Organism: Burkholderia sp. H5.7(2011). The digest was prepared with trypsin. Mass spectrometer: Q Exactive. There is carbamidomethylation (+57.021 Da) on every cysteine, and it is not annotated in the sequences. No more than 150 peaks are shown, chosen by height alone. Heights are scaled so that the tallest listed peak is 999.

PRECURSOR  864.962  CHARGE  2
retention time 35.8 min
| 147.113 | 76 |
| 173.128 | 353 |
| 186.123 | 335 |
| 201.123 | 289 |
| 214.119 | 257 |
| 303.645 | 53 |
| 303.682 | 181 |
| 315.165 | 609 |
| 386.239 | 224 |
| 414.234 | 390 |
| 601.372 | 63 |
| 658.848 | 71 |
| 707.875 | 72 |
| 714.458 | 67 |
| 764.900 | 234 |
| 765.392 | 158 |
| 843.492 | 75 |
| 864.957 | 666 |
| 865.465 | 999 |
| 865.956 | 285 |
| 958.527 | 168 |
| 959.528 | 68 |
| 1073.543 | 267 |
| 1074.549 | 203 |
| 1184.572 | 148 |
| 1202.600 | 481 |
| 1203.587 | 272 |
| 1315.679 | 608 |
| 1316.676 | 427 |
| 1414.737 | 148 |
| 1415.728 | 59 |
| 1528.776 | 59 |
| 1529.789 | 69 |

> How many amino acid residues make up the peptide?
15 amino acid residues.

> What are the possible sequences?
TVNVLEDDEIRQGIK [very strong, 99%]

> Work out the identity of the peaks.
[(147.113, "y1"), (601.372, "y5"), (714.458, "y6"), (843.492, "y7"), (958.527, "y8"), (1073.543, "y9"), (1202.600, "y10"), (1315.679, "y11"), (1414.737, "y12"), (707.875, "y12(2+)"), (1528.776, "y13"), (764.900, "y13(2+)"), (201.123, "b2"), (315.165, "b3"), (414.234, "b4"), (1184.572, "y10-18"), (173.128, "a2"), (386.239, "a4"), (864.957, "prec(2+)"), (186.123, "internal VN-28"), (214.119, "internal VN"), (865.465, "prec(2+) M+1"), (959.528, "y8 M+1"), (1074.549, "y9 M+1"), (1316.676, "y11 M+1"), (1529.789, "y13 M+1")]